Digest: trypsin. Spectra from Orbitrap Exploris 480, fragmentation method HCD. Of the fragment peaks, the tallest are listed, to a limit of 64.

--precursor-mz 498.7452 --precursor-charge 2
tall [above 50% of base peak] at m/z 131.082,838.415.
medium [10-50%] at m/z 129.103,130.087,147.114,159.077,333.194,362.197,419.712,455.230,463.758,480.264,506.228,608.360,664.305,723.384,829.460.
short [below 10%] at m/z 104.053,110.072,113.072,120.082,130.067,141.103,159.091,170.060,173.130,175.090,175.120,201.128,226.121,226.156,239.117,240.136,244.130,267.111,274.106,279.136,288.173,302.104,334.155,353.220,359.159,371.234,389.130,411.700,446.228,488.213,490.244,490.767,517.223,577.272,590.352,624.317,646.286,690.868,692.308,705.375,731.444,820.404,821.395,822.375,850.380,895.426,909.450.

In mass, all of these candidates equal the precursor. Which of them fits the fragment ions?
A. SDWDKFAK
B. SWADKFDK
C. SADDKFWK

Select C (SADDKFWK). The b and y ions that match come to 4 for A, 4 for B and 16 for C.

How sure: 99%
Peak identities: y1 = 147.114, y2 = 333.194, y3 = 480.264, y4 = 608.360, y5 = 723.384, y5++ = 362.197, y6 = 838.415, y6++ = 419.712, y7 = 909.450, y7++ = 455.230, b2 = 159.077, b3 = 274.106, b4 = 389.130, b5 = 517.223, b6 = 664.305, b7 = 850.380, y1-H2O = 129.103, y1-NH3 = 130.087, y4-H2O = 590.352, y5-H2O = 705.375, y6-H2O = 820.404, y6-NH3 = 821.395, y7-H2O++ = 446.228, b6-H2O = 646.286, a2 = 131.082, int(DK) = 244.130, int(FW) = 334.155, int(DDK) = 359.159, int(DDKF) = 506.228, F immonium = 120.082, W immonium = 159.091